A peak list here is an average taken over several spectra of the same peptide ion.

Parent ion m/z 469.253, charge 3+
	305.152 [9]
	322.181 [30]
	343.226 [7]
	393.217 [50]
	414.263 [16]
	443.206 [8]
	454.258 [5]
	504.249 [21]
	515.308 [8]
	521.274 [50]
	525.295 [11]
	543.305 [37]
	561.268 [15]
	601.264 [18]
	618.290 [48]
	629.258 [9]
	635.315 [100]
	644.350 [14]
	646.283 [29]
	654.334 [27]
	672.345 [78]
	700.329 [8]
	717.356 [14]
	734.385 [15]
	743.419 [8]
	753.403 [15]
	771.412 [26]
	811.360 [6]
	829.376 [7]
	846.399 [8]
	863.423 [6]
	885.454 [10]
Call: KTLAEEVNQAFR
Confidence in the match: high
Other possibilities: none found
Modified residues: none; Molecular formula: C61H100N18O20; Intensity explained: 86%; Bonds covered: 8 of 11; Protein: Glyceraldehyde-3-phosphate dehydrogenase A, chloroplastic (GAPA, P09315); Protein's organism: Zea mays; Residues the ladder does not order: K1-L3, F11-R12
Matched peaks: 305.152 is y2-NH3+, 322.181 is y2+, 343.226 is b3+, 393.217 is y3+, 414.263 is b4+, 443.206 is LAEE internal, 504.249 is y4-NH3+, 515.308 is a5+, 521.274 is y4+, 525.295 is b5-H2O+, 543.305 is b5+, 618.290 is y5-NH3+, 635.315 is y5+, 644.350 is a6+, 654.334 is b6-H2O+, 672.345 is b6+, 717.356 is y6-NH3+, 734.385 is y6+, 743.419 is a7+, 753.403 is b7-H2O+, 771.412 is b7+, 846.399 is y7-NH3+, 863.423 is y7+, 885.454 is b8+

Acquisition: The sample material stems from Zea mays. Fragmentation method: CID.